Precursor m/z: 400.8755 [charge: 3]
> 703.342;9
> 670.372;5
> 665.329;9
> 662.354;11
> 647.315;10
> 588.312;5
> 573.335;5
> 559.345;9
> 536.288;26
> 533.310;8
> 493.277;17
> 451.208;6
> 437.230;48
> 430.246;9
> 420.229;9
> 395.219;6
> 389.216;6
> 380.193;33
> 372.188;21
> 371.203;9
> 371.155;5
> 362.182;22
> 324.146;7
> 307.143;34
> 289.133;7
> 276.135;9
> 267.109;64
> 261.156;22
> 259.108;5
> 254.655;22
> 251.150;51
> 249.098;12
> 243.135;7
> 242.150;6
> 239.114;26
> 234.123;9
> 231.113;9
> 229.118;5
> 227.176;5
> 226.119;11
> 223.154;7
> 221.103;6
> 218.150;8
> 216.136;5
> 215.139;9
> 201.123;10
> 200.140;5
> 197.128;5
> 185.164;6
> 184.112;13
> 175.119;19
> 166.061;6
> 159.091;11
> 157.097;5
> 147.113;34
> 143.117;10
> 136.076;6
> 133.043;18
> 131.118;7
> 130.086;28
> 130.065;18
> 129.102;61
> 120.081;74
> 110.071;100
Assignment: LHWVEFQNK
P(correct): 99%
Modifications: none
Chemical formula: C57H81N15O14
Calculated mass: 1199.6087 Da
Precursor mass error: -3.4 ppm
Explained intensity: 48%
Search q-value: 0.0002
Neutral mass: 1199.605 Da
Residues the ladder does not order: L1-H2, V4-F6
Annotation: 110.071 = H immonium, 120.081 = F immonium, 129.102 = y1-H2O+, 251.150 = b2+, 437.230 = b3+, 147.113 = y1+, 130.086 = y1-NH3+, 261.156 = y2+, 372.188 = y3-NH3+, 159.091 = W immonium, 647.315 = y5-H2O+, 201.123 = int. VE-CO, 371.203 = y3-H2O+, 276.135 = int. FQ, 223.154 = a2+, 324.146 = int. HW, 389.216 = y3+, 229.118 = int. VE

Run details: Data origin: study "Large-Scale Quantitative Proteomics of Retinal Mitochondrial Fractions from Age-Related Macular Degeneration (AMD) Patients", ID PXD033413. The biological source of the sample is Homo sapiens. Conditions of this sample: material: retinal pigment epithelium, organelle-enriched fraction; clinical group: early AMD (Minnesota Grading System stage 2). Proteolysis was carried out with trypsin. Instrument = Orbitrap Fusion Lumos.